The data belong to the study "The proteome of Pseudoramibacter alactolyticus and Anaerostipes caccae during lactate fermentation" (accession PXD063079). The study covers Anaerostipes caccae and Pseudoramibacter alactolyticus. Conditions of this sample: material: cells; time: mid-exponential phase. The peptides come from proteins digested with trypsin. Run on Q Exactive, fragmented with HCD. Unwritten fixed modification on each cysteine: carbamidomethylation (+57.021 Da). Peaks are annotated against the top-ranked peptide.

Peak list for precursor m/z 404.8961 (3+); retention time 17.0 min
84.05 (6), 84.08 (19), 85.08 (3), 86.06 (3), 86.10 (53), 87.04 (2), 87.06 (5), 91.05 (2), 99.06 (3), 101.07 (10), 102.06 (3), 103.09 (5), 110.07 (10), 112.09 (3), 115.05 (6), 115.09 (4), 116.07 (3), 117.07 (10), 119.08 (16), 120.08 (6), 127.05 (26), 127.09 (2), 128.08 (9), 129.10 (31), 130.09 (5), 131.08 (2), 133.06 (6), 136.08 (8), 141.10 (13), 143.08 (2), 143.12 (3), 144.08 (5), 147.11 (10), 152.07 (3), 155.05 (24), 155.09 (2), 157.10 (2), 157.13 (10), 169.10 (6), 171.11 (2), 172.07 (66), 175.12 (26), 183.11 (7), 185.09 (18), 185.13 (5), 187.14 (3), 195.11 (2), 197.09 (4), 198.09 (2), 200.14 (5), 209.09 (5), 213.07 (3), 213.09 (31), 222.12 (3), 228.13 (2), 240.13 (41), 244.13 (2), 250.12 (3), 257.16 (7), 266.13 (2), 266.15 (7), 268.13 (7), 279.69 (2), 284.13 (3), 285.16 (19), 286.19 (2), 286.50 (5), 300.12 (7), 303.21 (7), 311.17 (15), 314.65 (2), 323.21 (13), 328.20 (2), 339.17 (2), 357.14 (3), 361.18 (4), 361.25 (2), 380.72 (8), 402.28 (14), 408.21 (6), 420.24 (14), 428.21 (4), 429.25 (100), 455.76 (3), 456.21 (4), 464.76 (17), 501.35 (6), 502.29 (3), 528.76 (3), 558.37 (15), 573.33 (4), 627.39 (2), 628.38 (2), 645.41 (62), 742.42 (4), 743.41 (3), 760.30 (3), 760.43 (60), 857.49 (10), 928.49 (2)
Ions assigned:
175.12,y1
303.21,y2
402.28,y3
501.35,y4
558.37,y5
279.69,y5^2
645.41,y6
323.21,y6^2
760.43,y7
380.72,y7^2
857.49,y8
429.25,y8^2
464.76,y9^2
172.07,b2
285.16,b3
286.19,y2-17
627.39,y6-18
628.38,y6-17
742.42,y7-18
743.41,y7-17
420.24,y8-18^2
455.76,y9-18^2
155.05,b2-17
268.13,b3-17
339.17,b4-17
144.08,a2
257.16,a3
129.10,internal GV-28
141.10,internal AP-28
157.10,internal GV
157.13,internal LA-28
169.10,internal AP
185.09,internal PD-28
185.13,internal LA
200.14,internal NL-28
213.09,internal PD
228.13,internal NL
244.13,internal SGV
284.13,internal APD
300.12,internal PDS
357.14,internal PDSG
456.21,internal PDSGV
84.08,imm(K-17)
86.10,imm(L/I)
87.06,imm(N)
112.09,imm(R-17)
Candidate sequences:
1) GNLAPDSGVVKR, 0.99
Modifications: none | Chemical formula: C51H89N17O17 | Calculated monoisotopic mass: 1211.6622 Da | Error: +3.5 ppm | Explained intensity: 70% | Backbone bonds with an ion: 10 of 11 | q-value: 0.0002 | Source protein: Dihydroxy-acid dehydratase (ilvD, B0MCE3) | Position in protein: 377-388 | Protein's organism: Anaerostipes caccae | Neutral mass: 1211.666 Da